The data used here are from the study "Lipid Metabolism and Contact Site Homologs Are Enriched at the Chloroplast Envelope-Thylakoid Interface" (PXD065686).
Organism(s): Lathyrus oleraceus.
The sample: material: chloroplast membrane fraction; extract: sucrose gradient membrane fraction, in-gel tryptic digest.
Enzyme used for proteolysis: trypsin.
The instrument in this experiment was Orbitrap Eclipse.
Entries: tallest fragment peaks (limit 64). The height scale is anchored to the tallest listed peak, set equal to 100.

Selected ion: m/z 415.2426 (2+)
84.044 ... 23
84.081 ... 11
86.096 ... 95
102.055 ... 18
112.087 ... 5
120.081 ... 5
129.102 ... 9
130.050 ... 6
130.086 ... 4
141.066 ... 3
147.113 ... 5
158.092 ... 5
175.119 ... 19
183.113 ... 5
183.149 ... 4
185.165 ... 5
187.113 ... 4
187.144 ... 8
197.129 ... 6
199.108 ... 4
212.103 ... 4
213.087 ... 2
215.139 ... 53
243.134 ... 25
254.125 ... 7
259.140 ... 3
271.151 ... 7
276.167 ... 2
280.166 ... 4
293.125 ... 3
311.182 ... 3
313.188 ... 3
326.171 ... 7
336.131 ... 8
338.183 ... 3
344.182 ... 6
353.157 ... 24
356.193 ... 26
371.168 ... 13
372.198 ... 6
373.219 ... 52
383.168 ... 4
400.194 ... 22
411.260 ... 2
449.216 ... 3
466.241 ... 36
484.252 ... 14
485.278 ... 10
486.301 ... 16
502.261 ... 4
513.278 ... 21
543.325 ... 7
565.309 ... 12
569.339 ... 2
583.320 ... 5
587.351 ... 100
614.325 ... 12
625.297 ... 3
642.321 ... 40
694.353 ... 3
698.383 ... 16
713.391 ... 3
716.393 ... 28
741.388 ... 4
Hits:
* LETLPTR [99%]
Modifications: none | Calculated mass: 828.4705 Da | Matched intensity: 58% | Bonds covered: 6 of 6 | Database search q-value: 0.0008
Peak assignments:
ion	m/z
immonium E-H2O	84.044
immonium L/I	86.096
immonium E	102.055
immonium R-NH3	112.087
y(1)-NH3	158.092
y(1)	175.119
internal PT	199.108
a(2)	215.139
b(2)	243.134
y(2)-NH3	259.140
y(2)	276.167
b(3)-H2O	326.171
b(3)	344.182
y(3)-NH3	356.193
y(3)	373.219
y(4)	486.301
y(5)-H2O	569.339
y(5)	587.351
y(6)-H2O	698.383
y(6)	716.393